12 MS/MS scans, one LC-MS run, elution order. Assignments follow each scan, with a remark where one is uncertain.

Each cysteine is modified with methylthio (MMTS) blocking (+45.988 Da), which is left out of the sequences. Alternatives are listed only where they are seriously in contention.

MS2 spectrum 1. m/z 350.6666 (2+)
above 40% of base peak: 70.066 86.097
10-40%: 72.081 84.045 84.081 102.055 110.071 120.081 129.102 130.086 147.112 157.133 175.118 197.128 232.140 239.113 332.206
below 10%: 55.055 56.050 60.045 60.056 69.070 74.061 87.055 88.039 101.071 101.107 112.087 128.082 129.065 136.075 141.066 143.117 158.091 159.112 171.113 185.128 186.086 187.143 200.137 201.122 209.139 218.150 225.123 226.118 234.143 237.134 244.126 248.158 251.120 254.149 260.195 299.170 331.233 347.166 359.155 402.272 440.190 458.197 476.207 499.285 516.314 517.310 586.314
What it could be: unassigned

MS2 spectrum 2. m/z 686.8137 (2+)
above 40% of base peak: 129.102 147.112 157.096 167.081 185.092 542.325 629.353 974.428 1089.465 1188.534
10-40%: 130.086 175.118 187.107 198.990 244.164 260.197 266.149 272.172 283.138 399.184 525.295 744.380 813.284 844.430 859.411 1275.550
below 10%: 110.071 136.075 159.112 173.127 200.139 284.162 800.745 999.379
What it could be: unassigned

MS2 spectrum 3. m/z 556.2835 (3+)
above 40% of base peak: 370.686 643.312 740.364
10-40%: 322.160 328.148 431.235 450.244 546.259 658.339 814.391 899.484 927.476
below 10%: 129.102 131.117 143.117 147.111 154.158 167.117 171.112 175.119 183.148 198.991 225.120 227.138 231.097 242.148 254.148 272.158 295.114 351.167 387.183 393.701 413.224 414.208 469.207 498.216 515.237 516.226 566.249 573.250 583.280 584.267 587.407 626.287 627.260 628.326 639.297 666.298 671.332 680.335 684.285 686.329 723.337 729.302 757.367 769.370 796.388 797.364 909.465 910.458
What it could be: none found

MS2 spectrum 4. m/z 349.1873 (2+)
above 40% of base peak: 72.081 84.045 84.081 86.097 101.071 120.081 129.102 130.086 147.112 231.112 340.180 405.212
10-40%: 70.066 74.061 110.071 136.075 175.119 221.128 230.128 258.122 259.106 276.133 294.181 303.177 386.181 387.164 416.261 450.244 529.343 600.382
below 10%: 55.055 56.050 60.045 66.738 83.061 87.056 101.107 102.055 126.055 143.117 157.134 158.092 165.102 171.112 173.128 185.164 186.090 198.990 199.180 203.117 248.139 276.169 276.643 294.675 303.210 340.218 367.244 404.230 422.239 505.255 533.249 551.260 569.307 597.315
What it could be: unknown

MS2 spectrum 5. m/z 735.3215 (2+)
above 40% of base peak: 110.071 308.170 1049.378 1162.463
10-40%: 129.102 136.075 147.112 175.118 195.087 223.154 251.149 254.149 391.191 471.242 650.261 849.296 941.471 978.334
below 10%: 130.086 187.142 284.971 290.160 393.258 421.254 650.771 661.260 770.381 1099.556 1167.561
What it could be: no confident match

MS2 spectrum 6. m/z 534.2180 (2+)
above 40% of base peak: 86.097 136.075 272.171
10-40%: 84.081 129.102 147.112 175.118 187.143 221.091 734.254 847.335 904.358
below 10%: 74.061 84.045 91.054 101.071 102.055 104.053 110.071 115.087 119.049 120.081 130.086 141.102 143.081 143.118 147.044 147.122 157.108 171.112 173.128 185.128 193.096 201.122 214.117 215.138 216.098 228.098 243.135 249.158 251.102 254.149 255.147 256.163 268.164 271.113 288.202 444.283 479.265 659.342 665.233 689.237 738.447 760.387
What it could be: no reliable match

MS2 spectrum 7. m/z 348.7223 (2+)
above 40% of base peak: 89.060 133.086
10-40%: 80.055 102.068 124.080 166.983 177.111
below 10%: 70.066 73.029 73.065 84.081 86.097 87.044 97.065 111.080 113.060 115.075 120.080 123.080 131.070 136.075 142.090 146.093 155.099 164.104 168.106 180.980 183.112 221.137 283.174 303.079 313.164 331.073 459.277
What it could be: unassigned

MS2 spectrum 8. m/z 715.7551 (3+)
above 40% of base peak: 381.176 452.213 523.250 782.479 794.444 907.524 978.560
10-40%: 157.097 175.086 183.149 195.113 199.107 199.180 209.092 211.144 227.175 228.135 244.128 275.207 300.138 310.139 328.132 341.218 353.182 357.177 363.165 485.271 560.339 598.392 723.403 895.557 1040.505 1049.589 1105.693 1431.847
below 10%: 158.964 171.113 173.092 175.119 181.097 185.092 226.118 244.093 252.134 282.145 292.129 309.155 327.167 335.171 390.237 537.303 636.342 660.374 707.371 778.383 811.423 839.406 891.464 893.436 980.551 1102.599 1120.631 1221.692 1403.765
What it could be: no peptide assigned

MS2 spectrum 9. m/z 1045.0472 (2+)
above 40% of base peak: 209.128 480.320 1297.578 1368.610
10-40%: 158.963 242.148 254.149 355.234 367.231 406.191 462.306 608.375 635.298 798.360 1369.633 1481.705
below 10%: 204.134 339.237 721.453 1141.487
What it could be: none found

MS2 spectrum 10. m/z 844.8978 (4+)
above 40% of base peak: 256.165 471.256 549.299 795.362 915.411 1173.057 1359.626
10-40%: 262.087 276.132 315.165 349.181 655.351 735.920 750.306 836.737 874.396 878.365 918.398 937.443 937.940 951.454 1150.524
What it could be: no confident match

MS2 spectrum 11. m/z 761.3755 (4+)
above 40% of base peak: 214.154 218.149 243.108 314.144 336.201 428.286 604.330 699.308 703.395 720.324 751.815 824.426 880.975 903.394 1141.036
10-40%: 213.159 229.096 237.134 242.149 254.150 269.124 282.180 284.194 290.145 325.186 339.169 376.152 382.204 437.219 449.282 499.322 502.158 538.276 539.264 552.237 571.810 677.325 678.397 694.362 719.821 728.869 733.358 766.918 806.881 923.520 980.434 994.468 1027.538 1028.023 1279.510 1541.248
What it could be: unidentified

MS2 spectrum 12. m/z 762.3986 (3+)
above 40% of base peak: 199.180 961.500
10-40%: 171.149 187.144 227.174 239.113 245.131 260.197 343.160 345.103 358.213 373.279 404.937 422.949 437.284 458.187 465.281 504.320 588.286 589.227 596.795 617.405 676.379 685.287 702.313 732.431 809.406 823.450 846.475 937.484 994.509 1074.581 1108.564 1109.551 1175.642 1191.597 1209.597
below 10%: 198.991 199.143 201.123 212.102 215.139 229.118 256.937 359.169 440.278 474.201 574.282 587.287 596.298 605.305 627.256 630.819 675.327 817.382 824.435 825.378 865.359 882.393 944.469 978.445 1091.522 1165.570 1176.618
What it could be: unidentified

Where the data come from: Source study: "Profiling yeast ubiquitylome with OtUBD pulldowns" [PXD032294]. The sample derives from Saccharomyces cerevisiae. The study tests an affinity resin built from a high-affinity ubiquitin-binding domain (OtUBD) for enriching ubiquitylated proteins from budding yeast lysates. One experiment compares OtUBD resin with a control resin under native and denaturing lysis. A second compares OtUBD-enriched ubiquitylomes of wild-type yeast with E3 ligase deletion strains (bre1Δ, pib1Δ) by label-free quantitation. Sample conditions: material: whole cell lysate, affinity pulldown eluate; medium: YPD; time: mid-exponential phase. Protein cleavage by trypsin. Instrument: Q Exactive.